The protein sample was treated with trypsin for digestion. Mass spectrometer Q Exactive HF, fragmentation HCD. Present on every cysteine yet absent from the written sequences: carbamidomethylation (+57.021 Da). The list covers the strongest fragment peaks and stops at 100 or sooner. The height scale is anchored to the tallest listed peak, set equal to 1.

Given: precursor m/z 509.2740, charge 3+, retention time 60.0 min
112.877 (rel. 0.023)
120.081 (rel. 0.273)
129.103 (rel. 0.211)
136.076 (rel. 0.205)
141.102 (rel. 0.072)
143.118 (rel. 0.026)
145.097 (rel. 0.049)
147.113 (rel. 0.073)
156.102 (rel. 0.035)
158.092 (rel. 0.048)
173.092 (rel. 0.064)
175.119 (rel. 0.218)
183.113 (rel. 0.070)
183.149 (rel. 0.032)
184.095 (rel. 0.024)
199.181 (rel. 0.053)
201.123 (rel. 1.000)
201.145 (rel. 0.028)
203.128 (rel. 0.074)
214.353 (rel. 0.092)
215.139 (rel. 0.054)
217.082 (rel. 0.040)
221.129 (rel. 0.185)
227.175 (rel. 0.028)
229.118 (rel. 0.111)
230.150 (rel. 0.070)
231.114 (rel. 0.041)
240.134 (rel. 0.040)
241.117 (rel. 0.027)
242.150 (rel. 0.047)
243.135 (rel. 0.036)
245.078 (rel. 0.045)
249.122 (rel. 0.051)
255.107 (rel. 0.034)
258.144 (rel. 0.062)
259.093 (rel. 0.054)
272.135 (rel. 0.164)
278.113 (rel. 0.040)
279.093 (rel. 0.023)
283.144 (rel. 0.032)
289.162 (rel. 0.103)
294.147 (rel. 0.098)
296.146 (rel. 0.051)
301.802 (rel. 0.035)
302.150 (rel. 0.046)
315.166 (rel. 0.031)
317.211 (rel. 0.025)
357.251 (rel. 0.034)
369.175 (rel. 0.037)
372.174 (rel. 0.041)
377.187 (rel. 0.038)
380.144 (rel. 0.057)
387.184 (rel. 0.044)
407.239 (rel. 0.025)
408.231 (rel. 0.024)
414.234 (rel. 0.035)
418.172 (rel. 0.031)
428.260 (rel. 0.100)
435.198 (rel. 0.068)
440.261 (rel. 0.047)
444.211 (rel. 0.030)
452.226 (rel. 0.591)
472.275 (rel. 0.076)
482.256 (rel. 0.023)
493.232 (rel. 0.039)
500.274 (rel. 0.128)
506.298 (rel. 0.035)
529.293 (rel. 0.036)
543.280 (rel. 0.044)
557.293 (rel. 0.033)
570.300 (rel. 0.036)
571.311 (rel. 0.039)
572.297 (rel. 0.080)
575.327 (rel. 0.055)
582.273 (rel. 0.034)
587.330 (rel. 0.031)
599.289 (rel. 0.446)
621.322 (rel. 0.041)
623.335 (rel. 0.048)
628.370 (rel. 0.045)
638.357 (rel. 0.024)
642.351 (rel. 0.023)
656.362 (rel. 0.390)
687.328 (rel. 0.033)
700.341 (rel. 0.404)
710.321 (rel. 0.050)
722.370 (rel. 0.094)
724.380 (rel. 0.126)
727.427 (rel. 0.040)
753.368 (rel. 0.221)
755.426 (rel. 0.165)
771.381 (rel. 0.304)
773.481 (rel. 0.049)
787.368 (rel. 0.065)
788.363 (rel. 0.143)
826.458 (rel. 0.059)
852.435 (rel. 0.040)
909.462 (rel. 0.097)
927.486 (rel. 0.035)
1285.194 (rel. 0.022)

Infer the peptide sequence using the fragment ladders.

The precursor is at m/z 509.2740, its charge is 3+, and its neutral mass is 1524.800 Da.

y ladder, read from the C-terminal end, beginning with water plus a proton (19.018):
y1 175.119: +156.101 = R
y2 289.162: +114.043 = N
y3 452.226: +163.064 = Y
y4 599.289: +147.063 = F
y5 700.341: +101.052 = T
y6 771.381: +71.040 = A
y(n) 927.486: +156.105 = possibly R, or G + V
The whole peptide (MH+) lies 598.32 above the last y ion, matching a gap that this step does not resolve

b series | from N-terminus | start H+ (1.007):
b2 258.144: +257.137 = possibly E + K, or R + T
b3 387.184: +129.040 = E
b4 500.274: +113.090 = L/I
b(n) 656.362: +156.088 = possibly R, or G + V
b(n) 755.426: +99.064 = V
b(n) 826.458: +71.032 = A

From b 500.274, y 927.486 and the neutral mass: 99.05 = V
From b 656.362, y 927.486 and the neutral mass: 57.03 = G

These steps get as far as {257.137}ELVGVATFYNR, leaving the gaps open. I and L are not distinguished.

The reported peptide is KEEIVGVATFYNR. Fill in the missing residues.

Gap 257.137 -> KE (257.138)
Calculated mass 1524.794 Da; observed 1524.800 Da.

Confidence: 99%
Interpreted peaks: 120.081 = Imm-F, 136.076 = Imm-Y, 145.097 = internal AT-CO, 158.092 = y1-NH3, 173.092 = internal AT, 175.119 = y1, 215.139 = internal EI-CO, 221.129 = internal TF-CO, 230.150 = a2, 231.114 = internal TF-H2O, 240.134 = b2-H2O, 241.117 = b2-NH3, 243.135 = internal EI, 249.122 = internal TF, 258.144 = b2, 259.093 = internal EE, 272.135 = y2-NH3, 278.113 = internal YN, 289.162 = y2, 369.175 = b3-H2O, 372.174 = internal EEI, 377.187 = y6-H2O++, 387.184 = b3, 435.198 = y3-NH3, 452.226 = y3, 472.275 = a4, 482.256 = b4-H2O, 500.274 = b4, 582.273 = y4-NH3, 599.289 = y4, 628.370 = a6, 638.357 = b6-H2O, 656.362 = b6, 700.341 = y5, 753.368 = y6-H2O, 755.426 = b7, 771.381 = y6, 826.458 = b8, 852.435 = y7-H2O, 909.462 = y8-H2O, 927.486 = y8